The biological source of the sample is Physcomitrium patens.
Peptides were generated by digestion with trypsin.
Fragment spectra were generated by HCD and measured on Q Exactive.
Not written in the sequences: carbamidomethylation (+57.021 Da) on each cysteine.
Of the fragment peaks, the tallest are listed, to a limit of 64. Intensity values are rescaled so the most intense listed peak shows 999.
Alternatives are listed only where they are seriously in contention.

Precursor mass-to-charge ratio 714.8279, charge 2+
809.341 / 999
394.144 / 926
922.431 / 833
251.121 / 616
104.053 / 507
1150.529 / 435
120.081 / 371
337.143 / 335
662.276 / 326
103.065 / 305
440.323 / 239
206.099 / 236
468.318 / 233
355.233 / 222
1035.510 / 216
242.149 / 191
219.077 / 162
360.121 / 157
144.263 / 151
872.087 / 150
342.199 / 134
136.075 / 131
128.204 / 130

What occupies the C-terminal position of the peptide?
It is arginine (R).

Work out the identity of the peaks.
y5: 662.276
y6 +F: 809.341
y7 +L: 922.431
y8 +I: 1035.510
y9 +D: 1150.529
b3 +MFD: 394.144
a2: 251.121
Imm-M: 104.053
Imm-F: 120.081

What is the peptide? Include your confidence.
1. MFDILFEDENR 99%

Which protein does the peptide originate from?
proline--tRNA ligase (LOC112279202, A0A2K1L033), residues 312 to 322.